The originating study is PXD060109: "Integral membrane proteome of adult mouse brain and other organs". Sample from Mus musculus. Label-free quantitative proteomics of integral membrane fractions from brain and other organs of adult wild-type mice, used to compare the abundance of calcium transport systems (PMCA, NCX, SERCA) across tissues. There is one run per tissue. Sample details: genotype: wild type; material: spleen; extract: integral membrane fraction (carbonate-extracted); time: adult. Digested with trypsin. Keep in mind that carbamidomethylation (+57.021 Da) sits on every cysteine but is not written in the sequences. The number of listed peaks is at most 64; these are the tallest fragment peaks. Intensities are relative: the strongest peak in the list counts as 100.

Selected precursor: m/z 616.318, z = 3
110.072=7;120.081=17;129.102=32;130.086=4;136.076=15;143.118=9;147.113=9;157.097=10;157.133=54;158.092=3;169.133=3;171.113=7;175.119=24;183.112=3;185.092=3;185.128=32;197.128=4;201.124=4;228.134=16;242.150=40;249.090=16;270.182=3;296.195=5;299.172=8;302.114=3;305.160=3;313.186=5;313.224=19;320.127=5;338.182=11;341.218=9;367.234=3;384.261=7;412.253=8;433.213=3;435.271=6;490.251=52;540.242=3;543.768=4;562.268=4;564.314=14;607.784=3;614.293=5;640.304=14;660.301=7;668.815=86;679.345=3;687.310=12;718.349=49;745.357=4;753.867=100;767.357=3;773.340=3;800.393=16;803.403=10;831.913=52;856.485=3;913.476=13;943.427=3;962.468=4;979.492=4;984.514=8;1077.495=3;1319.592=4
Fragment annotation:
y1+ +R 175.119
y3+ +LF 435.271
y4+ +E 564.314
y5+ +D 679.345
y8+ +GSR 979.492
y8++ 490.251
y12++ 640.304
y13++ +G 668.815
y14++ +V 718.349
y15++ +A 753.867
y16++ +V 803.403
y17++ +G 831.913
b2+ +AL 185.128
b3+ +G 242.150
b4+ +V 341.218
b5+ +A 412.253
y1-NH3+ 158.092
y2-NH3+ 305.160
y8-NH3+ 962.468
y9-NH3+ 1077.495
y13-NH3+ 1319.592
y13-NH3++ 660.301
y15-NH3++ 745.357
a2+ 157.133
a4+ 313.224
a5+ 384.261
GV-CO internal 129.102
LG-CO internal 143.118
GV internal 157.097
LG internal 171.113
GVA internal 228.134
LGV internal 270.182
imm(F) 120.081
Top candidate: ALGVAVGGGADGSRDELFR (confidence 0.99)
Modified residues: none | Formula: C78H127N25O27 | Matched intensity: 79% | Species: Mus musculus | Precursor neutral mass: 1845.932 Da | Residues whose order the peaks leave open: A1-L2, G8-D11, G12-R14, L17-F18
Another precursor seems to contribute: M(ox)TAIIFSDYR, charge 2, m/z 616.80; its peaks: b2+ 249.090, b3+ 320.127, y2+ 338.182, b4+ 433.213, y4+ 540.242, y5+ 687.310, y6+ 800.393, y7+ 913.476, y8+ 984.514